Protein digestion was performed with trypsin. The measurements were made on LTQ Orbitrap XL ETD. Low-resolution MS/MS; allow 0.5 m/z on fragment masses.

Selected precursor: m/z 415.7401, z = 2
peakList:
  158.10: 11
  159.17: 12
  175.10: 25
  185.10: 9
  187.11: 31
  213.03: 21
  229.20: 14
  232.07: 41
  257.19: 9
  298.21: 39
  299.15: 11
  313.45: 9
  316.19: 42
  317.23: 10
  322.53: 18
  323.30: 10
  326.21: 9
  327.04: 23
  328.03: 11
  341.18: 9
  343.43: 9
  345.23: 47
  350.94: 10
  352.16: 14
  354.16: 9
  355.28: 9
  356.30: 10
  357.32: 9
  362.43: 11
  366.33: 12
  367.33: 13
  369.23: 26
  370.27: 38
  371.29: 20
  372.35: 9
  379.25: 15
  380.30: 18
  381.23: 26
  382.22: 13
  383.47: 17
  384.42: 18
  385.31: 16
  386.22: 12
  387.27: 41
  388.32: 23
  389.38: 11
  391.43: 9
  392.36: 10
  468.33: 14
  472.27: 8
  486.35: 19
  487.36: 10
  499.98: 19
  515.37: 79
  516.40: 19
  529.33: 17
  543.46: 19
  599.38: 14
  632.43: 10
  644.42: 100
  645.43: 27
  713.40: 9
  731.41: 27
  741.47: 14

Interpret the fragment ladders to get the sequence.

Since the precursor at m/z 415.7401 has charge 2+, its neutral mass is 829.466 Da.

y series read C-terminus first; origin at water plus a proton (19.018):
y1 175.10: +156.08 = R
y2 232.07: +56.97 = G
y3 345.23: +113.16 = L/I
y5 515.37: +170.14 = a mass that would fit A + V, or G + L/I
y6 644.42: +129.05 = E
y7 731.41: +86.99 = S
Last y ion to whole peptide (MH+): 99.06 = V

b series, N-terminal end first, starting from the mass of a proton (1.007):
b? 187.11: +186.10 = a mass that would fit W, or A + D, or E + G, or S + V
b? 316.19: +129.08 = E
b? 486.35: +170.16 = a mass that would fit A + V, or G + L/I
b? 599.38: +113.03 = L/I
Spacing between the final b ion and MH+ minus water: 213.08 = a mass that would fit G + R, or N + V

Reading, N- to C-terminus: VSE(170.16 Da)LGR (unresolved stretches are given as masses). L stands for leucine or isoleucine, which have the same mass.

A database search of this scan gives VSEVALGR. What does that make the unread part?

VA weighs 170.106, for the gap of 170.16.
The peptide's calculated mass is 829.466 Da.

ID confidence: 98%
Identified fragments:
mz,ion
158.10,y1-17
159.17,a2
175.10,y1
187.11,b2
232.07,y2
298.21,b3-18
316.19,b3
345.23,y3
366.33,y7^2
486.35,b5
515.37,y5
516.40,y5 13C
599.38,b6
644.42,y6
645.43,y6 13C
713.40,y7-18
731.41,y7